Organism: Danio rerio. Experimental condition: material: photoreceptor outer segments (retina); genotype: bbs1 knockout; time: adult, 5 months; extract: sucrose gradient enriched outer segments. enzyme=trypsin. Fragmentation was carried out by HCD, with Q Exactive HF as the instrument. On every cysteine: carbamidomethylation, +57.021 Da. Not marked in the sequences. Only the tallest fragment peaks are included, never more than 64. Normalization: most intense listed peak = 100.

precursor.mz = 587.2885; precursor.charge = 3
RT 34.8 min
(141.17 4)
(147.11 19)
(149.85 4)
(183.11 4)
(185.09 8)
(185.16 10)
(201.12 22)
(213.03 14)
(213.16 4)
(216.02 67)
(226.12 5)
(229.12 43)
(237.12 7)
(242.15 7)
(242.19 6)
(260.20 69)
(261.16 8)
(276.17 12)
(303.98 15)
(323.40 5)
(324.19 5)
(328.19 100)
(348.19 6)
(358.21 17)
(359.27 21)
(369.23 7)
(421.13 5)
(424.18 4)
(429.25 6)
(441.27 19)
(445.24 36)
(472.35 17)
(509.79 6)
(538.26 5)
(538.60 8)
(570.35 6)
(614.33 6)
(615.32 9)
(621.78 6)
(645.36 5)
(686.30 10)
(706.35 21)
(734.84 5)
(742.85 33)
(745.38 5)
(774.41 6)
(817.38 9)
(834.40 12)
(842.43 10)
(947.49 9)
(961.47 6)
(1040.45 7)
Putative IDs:
1. FKLESEDHESIPSNK | 0.99
Monoisotopic mass: 1758.8424 Da; Backbone bonds with an ion: 10 of 14; Protein: Phosducin (pdca, F8W512); Observed mass: 1758.844 Da
Assignments:
- y1, 147.11
- y2, 261.16
- b2, 276.17
- y3, 348.19
- y4, 445.24
- y14 3+, 538.26
- y14 3+ isotope, 538.60
- y11 2+, 621.78
- y6, 645.36
- y12 2+, 686.30
- y13 2+, 742.85
- y7, 774.41